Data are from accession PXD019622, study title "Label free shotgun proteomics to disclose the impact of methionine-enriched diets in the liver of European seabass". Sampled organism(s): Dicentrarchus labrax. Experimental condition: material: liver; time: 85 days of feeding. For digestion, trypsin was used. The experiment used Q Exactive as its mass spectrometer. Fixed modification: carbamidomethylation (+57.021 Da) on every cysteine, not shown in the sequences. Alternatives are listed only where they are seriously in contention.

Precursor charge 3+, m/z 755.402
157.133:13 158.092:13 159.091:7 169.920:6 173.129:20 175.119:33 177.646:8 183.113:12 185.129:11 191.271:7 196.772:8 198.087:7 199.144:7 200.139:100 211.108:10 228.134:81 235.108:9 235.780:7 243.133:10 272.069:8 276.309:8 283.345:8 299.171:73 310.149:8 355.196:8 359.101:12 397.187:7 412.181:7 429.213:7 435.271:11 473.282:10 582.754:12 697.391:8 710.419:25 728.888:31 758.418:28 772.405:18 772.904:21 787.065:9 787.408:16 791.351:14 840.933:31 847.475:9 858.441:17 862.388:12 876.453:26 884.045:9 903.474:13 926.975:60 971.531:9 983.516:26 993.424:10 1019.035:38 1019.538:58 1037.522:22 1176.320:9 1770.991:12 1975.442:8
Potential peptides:
#1 NIALTAHSPFGSPGRPPELFR [firm, 99%]
Modified residues: none | Formula: C103H158N30O28 | Share of listed intensity explained: 64% | Bond coverage: 10 of 20 | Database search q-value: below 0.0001 | Organism: Dicentrarchus labrax | Residues the ladder does not order: N1-I2, P9-R15, P16-E18, L19-F20
Labelled peaks:
| m/z | ion |
|---|---|
| 175.12 | y1 |
| 435.27 | y3 |
| 758.42 | y6 |
| 728.89 | y13²⁺ |
| 772.41 | y14²⁺ |
| 840.93 | y15²⁺ |
| 876.45 | y16²⁺ |
| 926.98 | y17²⁺ |
| 983.52 | y18²⁺ |
| 1019.04 | y19²⁺ |
| 228.13 | b2 |
| 299.17 | b3 |
| 158.09 | y1-NH3 |
| 211.11 | b2-NH3 |
| 200.14 | a2 |
| 157.13 | internal-IA-CO |
| 185.13 | internal-IA |
| 243.13 | internal-EL |
| 310.15 | internal-TAH |
| 772.90 | y14²⁺ isotope |
| 1019.54 | y19²⁺ isotope |